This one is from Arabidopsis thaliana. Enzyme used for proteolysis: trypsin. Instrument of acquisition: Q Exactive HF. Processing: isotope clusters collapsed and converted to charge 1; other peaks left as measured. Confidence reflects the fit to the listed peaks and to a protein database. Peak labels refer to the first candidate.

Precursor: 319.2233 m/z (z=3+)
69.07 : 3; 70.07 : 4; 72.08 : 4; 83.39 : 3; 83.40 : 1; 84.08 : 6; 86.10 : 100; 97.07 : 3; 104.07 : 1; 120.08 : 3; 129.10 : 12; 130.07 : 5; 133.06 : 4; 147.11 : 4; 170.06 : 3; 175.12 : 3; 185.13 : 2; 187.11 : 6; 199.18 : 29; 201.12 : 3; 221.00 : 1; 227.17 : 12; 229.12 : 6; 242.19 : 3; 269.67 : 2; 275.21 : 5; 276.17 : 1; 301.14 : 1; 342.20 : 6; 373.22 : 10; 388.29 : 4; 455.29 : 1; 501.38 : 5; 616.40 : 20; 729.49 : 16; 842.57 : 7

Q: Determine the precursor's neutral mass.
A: Take the m/z, subtract 1.00728, multiply what remains by 3, and you get 954.648 Da.

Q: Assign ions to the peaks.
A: y1 +K 147.11, y2 +K 275.21, y3 +I 388.29, y4 +L 501.38, y5 +D 616.40, y6 +L 729.49, y7 +L 842.57, b2 +LL 227.17, b4 +LD 455.29, y1-18 129.10, a2 199.18, internal LD-28 201.12, internal LD 229.12, internal IK 242.19, internal LLD 342.20, imm(K-17) 84.08, imm(L/I) 86.10

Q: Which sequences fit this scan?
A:
1. LLLDLIKK, 90%
2. ILLDILKK, 5%
These differ only by I and L, which have the same mass.

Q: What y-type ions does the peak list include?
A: y1, y2, y3, y4, y5, y6 and y7.

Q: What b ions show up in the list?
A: b2 and b4.